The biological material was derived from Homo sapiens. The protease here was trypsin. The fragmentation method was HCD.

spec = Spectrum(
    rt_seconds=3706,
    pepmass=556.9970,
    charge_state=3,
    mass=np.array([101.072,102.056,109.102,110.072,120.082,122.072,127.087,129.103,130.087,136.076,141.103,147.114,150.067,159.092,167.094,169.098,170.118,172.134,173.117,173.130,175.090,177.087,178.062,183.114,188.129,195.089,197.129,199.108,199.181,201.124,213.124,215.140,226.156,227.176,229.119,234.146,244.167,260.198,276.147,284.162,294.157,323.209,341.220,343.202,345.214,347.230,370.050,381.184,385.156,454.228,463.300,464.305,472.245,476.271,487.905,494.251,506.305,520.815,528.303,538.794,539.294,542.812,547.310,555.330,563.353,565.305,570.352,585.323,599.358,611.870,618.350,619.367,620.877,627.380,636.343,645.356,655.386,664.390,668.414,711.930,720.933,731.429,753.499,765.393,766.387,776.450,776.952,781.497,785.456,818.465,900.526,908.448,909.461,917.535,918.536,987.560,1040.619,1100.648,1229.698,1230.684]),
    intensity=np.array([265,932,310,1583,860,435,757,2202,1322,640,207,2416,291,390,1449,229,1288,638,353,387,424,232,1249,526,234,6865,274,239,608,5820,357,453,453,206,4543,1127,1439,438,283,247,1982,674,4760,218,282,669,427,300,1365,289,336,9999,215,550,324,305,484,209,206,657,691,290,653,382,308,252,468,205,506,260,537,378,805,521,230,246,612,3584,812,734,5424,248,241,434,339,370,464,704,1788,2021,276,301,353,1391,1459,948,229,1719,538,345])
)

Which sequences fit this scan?
VELSTVNVRTTKPPK
Probability: 0.99

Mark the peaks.
immonium E = 102.056 | y1-H2O+ = 129.103 | y1-NH3+ = 130.087 | y1+ = 147.114 | a2+ = 201.124 | y2-H2O+ = 226.156 | b2+ = 229.119 | y2+ = 244.167 | y3-H2O+ = 323.209 | y3+ = 341.220 | y9++ = 520.815 | y11-H2O++ = 611.870 | y11++ = 620.877 | y12-H2O++ = 655.386 | y12++ = 664.390 | y13-H2O++ = 711.930 | y13++ = 720.933 | y14-H2O++ = 776.450 | y14-H2O++ M+1 = 776.952 | y14++ = 785.456 | y9+ = 1040.619

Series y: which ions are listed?
y1, y2, y3, y9, y11, y12, y13 and y14.

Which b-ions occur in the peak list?
b2.

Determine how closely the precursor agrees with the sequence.
m/z (calc) = 556.9929; error = +7.3 ppm.

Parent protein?
Small ribosomal subunit protein mS31 (MRPS31, Q92665), residues 108 to 122.